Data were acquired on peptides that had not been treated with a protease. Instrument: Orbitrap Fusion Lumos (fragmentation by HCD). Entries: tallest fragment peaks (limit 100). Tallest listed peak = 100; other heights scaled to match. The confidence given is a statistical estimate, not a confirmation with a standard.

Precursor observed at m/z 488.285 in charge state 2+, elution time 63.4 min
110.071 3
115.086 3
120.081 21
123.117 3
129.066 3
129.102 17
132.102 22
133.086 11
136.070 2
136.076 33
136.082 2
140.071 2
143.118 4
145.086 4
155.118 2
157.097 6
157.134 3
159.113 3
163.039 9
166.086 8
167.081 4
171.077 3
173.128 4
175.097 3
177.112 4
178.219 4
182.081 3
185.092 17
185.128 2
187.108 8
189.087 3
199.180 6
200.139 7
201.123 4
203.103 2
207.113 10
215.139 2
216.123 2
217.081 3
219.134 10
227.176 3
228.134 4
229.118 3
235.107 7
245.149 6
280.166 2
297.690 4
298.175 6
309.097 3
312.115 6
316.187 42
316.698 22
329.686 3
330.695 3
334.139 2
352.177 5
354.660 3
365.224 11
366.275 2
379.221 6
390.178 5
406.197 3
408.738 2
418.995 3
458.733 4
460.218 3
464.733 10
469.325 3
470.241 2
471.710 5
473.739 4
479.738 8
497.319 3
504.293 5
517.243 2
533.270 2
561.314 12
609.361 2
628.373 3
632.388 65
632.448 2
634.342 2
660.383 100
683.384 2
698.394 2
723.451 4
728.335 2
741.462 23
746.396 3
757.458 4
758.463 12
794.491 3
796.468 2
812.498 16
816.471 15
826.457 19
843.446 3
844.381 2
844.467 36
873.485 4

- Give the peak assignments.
  129.10 int(GV-CO)
132.10 y1
136.08 imm. Y
157.10 int(GV)
157.13 int(AI-CO)
167.08 int(PS-H2O)
185.09 int(PS)
185.13 int(AI)
201.12 y2-H2O
207.11 a2
219.13 y2
235.11 b2
298.18 y3-H2O
316.19 y3
330.70 b6++
379.22 b7++
504.29 b4
561.31 b5
628.37 y6
632.39 a6
660.38 b6
723.45 y7-H2O
741.46 y7
794.49 y8-H2O
812.50 y8
816.47 a8
826.46 b8-H2O
844.47 b8

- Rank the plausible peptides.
  YAIRGVPSL
Probability correct: 99%

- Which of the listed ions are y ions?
  y1, y2, y3, y6, y7 and y8.

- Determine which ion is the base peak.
  For m/z 660.383, the assignment is b6: the first 6 residues (YAIRGV), charge 1+.

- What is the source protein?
  Lysophospholipid acyltransferase 5 (LPCAT3, Q6P1A2), residues 176 to 184.

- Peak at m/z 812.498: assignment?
  The identity of the m/z 812.498 peak is y8: the last 8 residues (AIRGVPSL), charge 1+.